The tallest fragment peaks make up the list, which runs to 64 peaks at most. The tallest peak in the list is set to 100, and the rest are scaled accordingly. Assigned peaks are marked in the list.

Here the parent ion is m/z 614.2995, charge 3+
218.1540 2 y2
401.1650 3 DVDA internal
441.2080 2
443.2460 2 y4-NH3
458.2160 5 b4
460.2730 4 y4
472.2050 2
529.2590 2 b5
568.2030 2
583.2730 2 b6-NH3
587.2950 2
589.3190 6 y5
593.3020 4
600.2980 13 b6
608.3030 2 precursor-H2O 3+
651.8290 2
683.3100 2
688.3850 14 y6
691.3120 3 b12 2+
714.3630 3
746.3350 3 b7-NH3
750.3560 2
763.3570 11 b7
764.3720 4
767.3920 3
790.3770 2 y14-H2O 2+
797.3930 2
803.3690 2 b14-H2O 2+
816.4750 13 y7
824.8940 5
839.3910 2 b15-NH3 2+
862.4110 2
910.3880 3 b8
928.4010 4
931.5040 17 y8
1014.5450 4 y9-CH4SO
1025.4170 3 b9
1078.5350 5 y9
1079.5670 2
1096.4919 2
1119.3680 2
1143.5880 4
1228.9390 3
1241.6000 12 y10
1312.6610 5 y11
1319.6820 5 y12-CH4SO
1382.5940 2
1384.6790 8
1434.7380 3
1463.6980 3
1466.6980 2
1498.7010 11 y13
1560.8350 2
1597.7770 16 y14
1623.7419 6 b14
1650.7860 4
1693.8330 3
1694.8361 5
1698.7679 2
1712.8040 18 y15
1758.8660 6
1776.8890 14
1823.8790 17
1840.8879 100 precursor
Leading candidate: KDVDAAYM[+15.9949]N[+0.9840]KVELEAK (confidence 99%)
Modified residues: oxidation on M8 and deamidation on N9
Monoisotopic mass: 1839.8924 Da
Backbone bonds with an ion: 13 of 15
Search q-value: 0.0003
Residues the ladder does not order: L13-E14, A15-K16

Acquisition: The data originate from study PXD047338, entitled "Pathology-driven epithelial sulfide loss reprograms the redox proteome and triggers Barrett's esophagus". This sample is of Homo sapiens origin. Conditions of this sample: material: esophageal biopsy. The peptides come from proteins digested with trypsin. Recorded on timsTOF Pro 2.